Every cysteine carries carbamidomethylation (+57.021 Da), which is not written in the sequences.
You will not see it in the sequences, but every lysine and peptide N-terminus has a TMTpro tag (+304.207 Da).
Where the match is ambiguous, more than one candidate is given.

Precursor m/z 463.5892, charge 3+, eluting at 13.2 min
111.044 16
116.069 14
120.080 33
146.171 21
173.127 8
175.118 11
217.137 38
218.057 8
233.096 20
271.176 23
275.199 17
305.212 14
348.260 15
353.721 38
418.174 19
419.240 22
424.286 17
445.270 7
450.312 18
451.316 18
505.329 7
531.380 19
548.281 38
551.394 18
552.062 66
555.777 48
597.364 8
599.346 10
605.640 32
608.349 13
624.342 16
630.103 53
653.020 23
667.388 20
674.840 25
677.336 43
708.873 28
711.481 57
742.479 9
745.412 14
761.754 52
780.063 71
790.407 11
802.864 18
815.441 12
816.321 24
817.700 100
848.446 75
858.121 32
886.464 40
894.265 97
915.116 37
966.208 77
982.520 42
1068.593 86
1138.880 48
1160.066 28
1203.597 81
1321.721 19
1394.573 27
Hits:
#1 FFIEEMIR	0.90
Modifications: only the fixed ones
Calculated monoisotopic mass: 1387.7494 Da
Bonds covered: 4 of 7
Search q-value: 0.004
Taxon: Homo sapiens
Order not fixed by the main ion series: F1-F2, I3-E4, M6-I7
Annotated peaks: {"120.080": "imm F", "175.118": "y1", "271.176": "y2-NH3", "305.212": "intact tag", "419.240": "y3", "424.286": "a1", "548.281": "y4", "599.346": "b2", "790.407": "y6"}

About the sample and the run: Sample: Homo sapiens. Recorded for this sample: run type: fraction series; material: spinal cord tissue; extract: high-pH reversed-phase peptide fraction; fraction: 05. Peptides were generated by digestion with trypsin. Which instrument and fragmentation? Orbitrap Astral and HCD.